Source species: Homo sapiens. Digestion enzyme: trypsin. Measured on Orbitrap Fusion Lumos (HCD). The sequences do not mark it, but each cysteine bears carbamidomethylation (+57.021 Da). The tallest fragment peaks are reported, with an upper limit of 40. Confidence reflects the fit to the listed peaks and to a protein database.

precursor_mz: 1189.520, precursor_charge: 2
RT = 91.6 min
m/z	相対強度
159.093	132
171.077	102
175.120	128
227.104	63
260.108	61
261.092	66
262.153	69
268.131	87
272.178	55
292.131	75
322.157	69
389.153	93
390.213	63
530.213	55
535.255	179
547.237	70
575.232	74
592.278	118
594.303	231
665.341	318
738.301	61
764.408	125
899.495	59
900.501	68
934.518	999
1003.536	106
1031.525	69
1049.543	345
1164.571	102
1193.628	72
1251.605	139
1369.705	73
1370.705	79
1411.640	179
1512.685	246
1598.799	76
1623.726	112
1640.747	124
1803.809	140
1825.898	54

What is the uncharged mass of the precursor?
2377.025 Da [(m/z − 1.00728) × 2].

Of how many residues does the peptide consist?
Peptide length = 21 residues.

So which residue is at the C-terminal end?
Arginine [R].

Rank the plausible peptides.
AGMEWYQTCSN(+0.98)N(+0.98)GLVAGFQSR
Est. probability: 99%

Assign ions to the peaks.
| m/z | ion |
|---|---|
| 934.518 | y9 |
| 1049.543 | y10 |
| 665.341 | y6 |
| 1512.685 | y14 |
| 594.303 | y5 |
| 1411.640 | y13 |
| 1803.809 | y16 |
| 1251.605 | y12 |
| 159.093 | immonium W |
| 175.120 | y1 |
| 764.408 | y7 |
| 1640.747 | y15 |
| 1623.726 | y15-NH3 |
| 1164.571 | y11 |
| 389.153 | b4 |
| 292.131 | int YQ |
| 575.232 | b5 |
| 547.237 | a5 |
| 1031.525 | y10-H2O |
| 262.153 | y2 |
| 261.092 | int ME |
| 390.213 | y3 |
| 260.108 | b3 |
| 738.301 | b6 |